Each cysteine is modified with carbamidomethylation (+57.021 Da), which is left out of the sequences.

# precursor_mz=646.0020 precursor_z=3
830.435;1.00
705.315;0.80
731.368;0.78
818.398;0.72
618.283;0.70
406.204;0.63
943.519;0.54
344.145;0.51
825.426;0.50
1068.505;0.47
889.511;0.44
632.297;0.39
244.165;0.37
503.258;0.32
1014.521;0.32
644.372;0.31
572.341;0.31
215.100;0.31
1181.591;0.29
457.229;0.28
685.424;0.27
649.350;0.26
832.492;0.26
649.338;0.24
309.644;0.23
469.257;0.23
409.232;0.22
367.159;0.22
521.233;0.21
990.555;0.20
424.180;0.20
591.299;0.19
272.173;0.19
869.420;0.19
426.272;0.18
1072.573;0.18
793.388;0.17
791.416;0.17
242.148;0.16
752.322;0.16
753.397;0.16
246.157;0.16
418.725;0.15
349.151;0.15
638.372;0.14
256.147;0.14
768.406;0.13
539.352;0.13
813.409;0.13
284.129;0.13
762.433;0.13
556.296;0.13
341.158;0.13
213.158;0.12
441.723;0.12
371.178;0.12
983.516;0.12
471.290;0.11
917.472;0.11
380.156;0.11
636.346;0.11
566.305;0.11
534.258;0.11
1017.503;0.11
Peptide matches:
#1 DLQKPWGPPVISPDSGSR | confident
Mods: none | Molecular formula: C86H134N24O27 | Theoretical neutral mass: 1934.9850 Da | Backbone bonds with an ion: 9 of 17 | Precursor neutral mass: 1934.984 Da | Order taken from the database: D1-W6, S15-R18
Assignments: {"309.644": "y6(2+)", "341.158": "internal PWG", "406.204": "y4", "469.257": "internal KPWG", "521.233": "y5", "556.296": "y11(2+)", "618.283": "y6", "705.315": "y7", "768.406": "b6", "818.398": "y8", "825.426": "b7", "917.472": "y9", "1014.521": "y10"}

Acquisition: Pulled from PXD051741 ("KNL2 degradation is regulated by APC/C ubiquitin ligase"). The sample is from Arabidopsis thaliana. The digesting enzyme was trypsin. Instrument of acquisition: maXis.